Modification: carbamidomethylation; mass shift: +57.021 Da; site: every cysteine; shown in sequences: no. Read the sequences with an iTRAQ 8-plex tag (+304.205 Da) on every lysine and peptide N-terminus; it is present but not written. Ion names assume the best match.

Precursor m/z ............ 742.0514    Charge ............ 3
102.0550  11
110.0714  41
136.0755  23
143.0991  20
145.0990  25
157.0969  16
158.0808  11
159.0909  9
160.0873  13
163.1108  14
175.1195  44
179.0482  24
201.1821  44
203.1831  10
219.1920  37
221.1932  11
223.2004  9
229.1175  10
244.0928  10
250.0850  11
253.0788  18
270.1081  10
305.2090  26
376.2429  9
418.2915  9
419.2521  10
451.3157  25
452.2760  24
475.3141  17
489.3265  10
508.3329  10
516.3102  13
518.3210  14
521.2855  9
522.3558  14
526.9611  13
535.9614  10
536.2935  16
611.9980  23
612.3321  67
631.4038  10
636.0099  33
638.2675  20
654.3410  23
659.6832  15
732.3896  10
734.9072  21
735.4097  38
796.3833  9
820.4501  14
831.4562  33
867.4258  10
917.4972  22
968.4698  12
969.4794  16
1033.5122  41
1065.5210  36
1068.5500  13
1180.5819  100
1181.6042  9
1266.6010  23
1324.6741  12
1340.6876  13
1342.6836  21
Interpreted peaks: 175.12 -> y1 +R; 796.38 -> y6; 867.43 -> y7 +A; 968.47 -> y8 +T; 1065.52 -> y9 +P; 419.25 -> b1 +N; 518.32 -> b2 +V; 631.40 -> b3 +L; 917.50 -> b6 +DGN; 1340.69 -> b10-NH3; 102.06 -> immonium E; 136.08 -> immonium Y
Interpretation: NVLDGNLEPTAYEDTLR
Conf.: 99%
Other possibilities: none
Modifications: only the fixed ones
Molecular formula: C89[13C]7H154N25[15N]O34
Backbone bonds with an ion: 9 of 16
Measured neutral mass: 2223.132 Da
Probably co-isolated: FSDVSEVIER [z=2] - 516.31 -> y4; 654.34 -> b3; 732.39 -> y6; 831.46 -> y7; 969.48 -> b6; 1033.51 -> y9; 1068.55 -> b7

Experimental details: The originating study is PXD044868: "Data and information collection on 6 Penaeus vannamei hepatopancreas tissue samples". In terms of species, the sample is from Penaeus vannamei. The sample: material: hepatopancreas; treatment: white spot syndrome virus infection; time: 12 h post infection. Proteolysis was carried out with trypsin. The instrument in this experiment was Q Exactive HF.